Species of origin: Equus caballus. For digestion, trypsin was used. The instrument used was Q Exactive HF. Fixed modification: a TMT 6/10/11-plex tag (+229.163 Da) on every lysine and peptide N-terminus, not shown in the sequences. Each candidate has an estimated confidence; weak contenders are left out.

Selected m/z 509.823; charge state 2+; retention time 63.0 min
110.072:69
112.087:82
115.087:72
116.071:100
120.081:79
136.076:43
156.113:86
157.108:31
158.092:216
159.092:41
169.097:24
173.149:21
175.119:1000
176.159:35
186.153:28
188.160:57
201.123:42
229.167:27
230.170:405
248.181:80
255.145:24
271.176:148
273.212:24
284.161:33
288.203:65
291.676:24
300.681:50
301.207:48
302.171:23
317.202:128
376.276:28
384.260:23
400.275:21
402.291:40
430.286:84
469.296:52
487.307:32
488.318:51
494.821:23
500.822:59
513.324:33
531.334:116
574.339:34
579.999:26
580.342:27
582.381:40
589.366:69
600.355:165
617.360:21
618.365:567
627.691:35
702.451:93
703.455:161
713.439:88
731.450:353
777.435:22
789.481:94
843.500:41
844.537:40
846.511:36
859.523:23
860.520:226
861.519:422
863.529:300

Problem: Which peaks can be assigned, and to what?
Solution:
* 175.119 = y1 +R
* 288.203 = y2 +L
* 488.318 = y4 +SL
* 589.366 = y5 +T
* 702.451 = y6 +L
* 317.202 = b1 +S
* 430.286 = b2 +L
* 531.334 = b3 +T
* 618.365 = b4 +S
* 731.450 = b5 +L
* 844.537 = b6 +L
* 157.108 = y1-H2O
* 158.092 = y1-NH3
* 271.176 = y2-NH3
* 384.260 = y3-NH3
* 513.324 = b3-H2O
* 600.355 = b4-H2O
* 713.439 = b5-H2O
* 402.291 = a2
* 703.455 = a5
* 500.822 = precursor-H2O 2+
* 201.123 = internal-SL
* 284.161 = internal-LTS-H2O
* 302.171 = internal-LTS
* 112.087 = Imm-R-NH3
* 230.170 = whole tag

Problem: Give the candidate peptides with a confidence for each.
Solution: SLTSLLR
Estimated probability: 99%

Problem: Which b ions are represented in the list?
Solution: b1, b2, b3, b4, b5 and b6.